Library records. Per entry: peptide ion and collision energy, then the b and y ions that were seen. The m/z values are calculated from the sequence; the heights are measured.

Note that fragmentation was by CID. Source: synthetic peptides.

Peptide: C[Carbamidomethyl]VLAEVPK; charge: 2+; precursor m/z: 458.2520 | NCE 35
769.391   1 [b7], 672.339   8 [b6], 656.398   100 [y6], 573.270   4 [b5],
543.314   27 [y5], 472.277   7 [y4], 444.228   2 [b4], 373.190   13 [b3],
343.234   9 [y3], 328.703   4 [y6++], 260.106   34 [b2], 244.166   14 [y2],
147.113   1 [y1]

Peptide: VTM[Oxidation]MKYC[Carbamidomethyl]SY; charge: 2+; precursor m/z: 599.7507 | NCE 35
1099.426   3 [y8], 1017.420   22 [b8], 998.378   52 [y7], 930.388   47 [b7],
851.343   31 [y6], 770.358   14 [b6], 720.302   23 [y5], 607.294   4 [b5],
592.207   8 [y4], 550.216   53 [y8++], 509.214   46 [b8++], 499.693   100 [y7++],
479.199   13 [b4], 465.698   6 [b7++], 429.144   11 [y3], 426.175   1 [y6++],
348.159   9 [b3], 269.113   22 [y2], 201.123   7 [b2], 182.081   8 [y1]

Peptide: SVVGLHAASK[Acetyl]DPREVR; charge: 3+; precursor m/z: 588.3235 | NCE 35
1107.579   34 [b11], 822.447   3 [b9], 794.926   1 [b15++], 788.931   20 [y14++],
745.392   12 [b14++], 739.397   19 [y13++], 735.415   2 [b8], 710.886   5 [y12++],
664.378   2 [b7], 656.384   7 [y5], 654.344   17 [y11++], 559.331   2 [y4],
550.296   8 [y9++], 514.778   4 [y8++], 456.282   2 [b5], 403.230   2 [y3],
343.198   1 [b4], 328.696   100 [y5++], 274.187   14 [y2], 187.108   2 [b2]

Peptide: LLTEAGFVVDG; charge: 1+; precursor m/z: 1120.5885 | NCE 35
1045.556   100 [b10], 1007.504   3 [y10], 930.529   95 [b9], 894.420   23 [y9],
831.461   92 [b8], 793.373   10 [y8], 732.393   41 [b7], 664.330   15 [y7],
593.293   8 [y6], 585.324   14 [b6], 536.271   3 [y5], 528.303   5 [b5],
457.266   3 [b4], 389.203   3 [y4]

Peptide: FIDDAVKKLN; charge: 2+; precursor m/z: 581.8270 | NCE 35
1030.593   18 [b9], 917.509   24 [b8], 902.494   96 [y8], 789.414   4 [b7],
787.467   31 [y7], 672.440   36 [y6], 661.319   18 [b6], 601.403   33 [y5],
562.251   11 [b5], 515.800   78 [b9++], 508.293   31 [y9++], 502.335   84 [y4],
491.214   24 [b4], 459.258   7 [b8++], 451.751   100 [y8++], 394.237   24 [y7++],
376.187   27 [b3], 374.240   27 [y3], 336.724   9 [y6++], 261.160   40 [b2],
246.145   11 [y2]

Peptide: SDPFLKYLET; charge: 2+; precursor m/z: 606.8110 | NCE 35
1093.556   10 [b9], 1010.556   4 [y8], 964.514   11 [b8], 913.503   1 [y7],
851.430   1 [b7], 766.435   4 [y6], 688.366   2 [b6], 653.350   6 [y5],
563.295   3 [y9++], 560.271   9 [b5], 547.282   23 [b9++], 525.255   3 [y4],
505.781   100 [y8++], 447.187   2 [b4], 249.108   2 [y2], 203.066   1 [b2]

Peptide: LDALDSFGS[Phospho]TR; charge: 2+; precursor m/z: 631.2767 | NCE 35
1148.462   1 [y10], 1087.434   1 [b10], 1033.435   8 [y9], 986.387   1 [b9],
962.398   6 [y8], 849.314   19 [y7], 734.287   12 [y6], 647.255   1 [y5],
615.298   3 [b6], 574.735   9 [y10++], 528.266   16 [b5], 517.221   20 [y9++],
500.186   100 [y4], 481.703   23 [y8++], 443.165   6 [y3], 425.161   4 [y7++],
413.239   8 [b4], 367.647   5 [y6++], 324.131   3 [y5++], 300.155   22 [b3],
276.167   6 [y2], 229.118   8 [b2]

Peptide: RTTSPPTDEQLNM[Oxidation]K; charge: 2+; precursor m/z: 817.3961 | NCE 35
1340.644   23 [b12], 1226.601   46 [b11], 1188.557   23 [y10], 1113.517   31 [b10],
985.458   31 [b9], 856.416   100 [b8], 778.376   54 [y6], 744.343   23 [b13++],
741.389   8 [b7], 649.334   8 [y5], 446.236   38 [b4], 408.191   15 [y3]

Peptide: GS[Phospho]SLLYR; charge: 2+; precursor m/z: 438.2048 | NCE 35
701.291   15 [b6], 651.382   22 [y5], 564.350   21 [y4], 538.227   24 [b5],
451.266   79 [y3], 425.143   38 [b4], 409.694   37 [y6++], 338.182   100 [y2],
326.195   10 [y5++], 312.059   6 [b3], 225.027   15 [b2], 175.119   20 [y1]

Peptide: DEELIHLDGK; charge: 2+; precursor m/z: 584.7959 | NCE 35
1022.479   5 [b9], 965.457   100 [b8], 924.515   29 [y8], 850.430   23 [b7],
795.472   48 [y7], 737.346   25 [b6], 682.388   69 [y6], 600.288   10 [b5],
569.304   97 [y5], 527.282   29 [y9++], 487.203   47 [b4], 462.761   24 [y8++],
432.245   27 [y4], 398.240   1 [y7++], 374.119   49 [b3], 319.161   16 [y3],
245.077   32 [b2], 204.134   35 [y2]

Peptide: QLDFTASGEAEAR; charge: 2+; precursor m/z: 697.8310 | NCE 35
1220.543   3 [b12], 1153.512   3 [y11], 1149.506   8 [b11], 1038.485   25 [y10],
1020.463   8 [b10], 949.426   11 [b9], 891.417   100 [y9], 820.384   3 [b8],
790.369   86 [y8], 763.362   14 [b7], 719.332   94 [y7], 676.330   22 [b6],
633.802   14 [y12++], 632.300   64 [y6], 605.293   22 [b5], 577.260   19 [y11++],
575.278   11 [y5], 519.746   6 [y10++], 504.245   19 [b4], 446.236   22 [y4],
375.199   11 [y3], 357.177   8 [b3], 246.156   17 [y2]